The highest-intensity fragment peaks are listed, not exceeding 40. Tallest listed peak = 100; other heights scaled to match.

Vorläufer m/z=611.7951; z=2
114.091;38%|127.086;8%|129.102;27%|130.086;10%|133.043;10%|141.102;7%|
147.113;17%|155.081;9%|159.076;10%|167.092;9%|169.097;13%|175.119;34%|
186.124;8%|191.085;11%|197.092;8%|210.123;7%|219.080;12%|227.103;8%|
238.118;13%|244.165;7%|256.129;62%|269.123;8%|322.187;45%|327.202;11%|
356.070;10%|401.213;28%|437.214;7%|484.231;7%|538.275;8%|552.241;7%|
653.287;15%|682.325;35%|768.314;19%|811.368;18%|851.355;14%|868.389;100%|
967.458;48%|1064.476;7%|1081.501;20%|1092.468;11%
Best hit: (+42.01)-VNVGEGSHPER, 99%
Modifications: acetylation on the N-terminus | Theoretical neutral mass: 1221.5738 Da | Precursor error: +1.5 ppm | Species: Homo sapiens | Observed mass: 1221.576 Da
Ion assignments:
114.091;38% (a1)|127.086;8% (none)|129.102;27% (none)|130.086;10% (none)|133.043;10% (none)|141.102;7% (none)|
147.113;17% (none)|155.081;9% (none)|159.076;10% (none)|167.092;9% (none)|169.097;13% (none)|175.119;34% (y1)|
186.124;8% (none)|191.085;11% (none)|197.092;8% (none)|210.123;7% (none)|219.080;12% (none)|227.103;8% (int PE)|
238.118;13% (b2-H2O)|244.165;7% (none)|256.129;62% (b2)|269.123;8% (none)|322.187;45% (none)|327.202;11% (a3)|
356.070;10% (none)|401.213;28% (y3)|437.214;7% (none)|484.231;7% (y9++)|538.275;8% (y4)|552.241;7% (none)|
653.287;15% (none)|682.325;35% (y6)|768.314;19% (none)|811.368;18% (y7)|851.355;14% (y8-NH3)|868.389;100% (y8)|
967.458;48% (y9)|1064.476;7% (y10-NH3)|1081.501;20% (y10)|1092.468;11% (none)

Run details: Sample from Homo sapiens. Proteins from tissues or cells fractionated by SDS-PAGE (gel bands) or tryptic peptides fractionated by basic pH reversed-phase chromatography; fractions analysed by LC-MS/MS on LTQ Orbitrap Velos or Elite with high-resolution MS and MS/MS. Sample details: clinical group: histologically normal; time: adult; material: urinary bladder; extract: SDS-PAGE gel protein fractionation; method: gel fractionation, LTQ Orbitrap Elite; fraction: 14. The digesting enzyme was trypsin. The peptide ions were fragmented by HCD.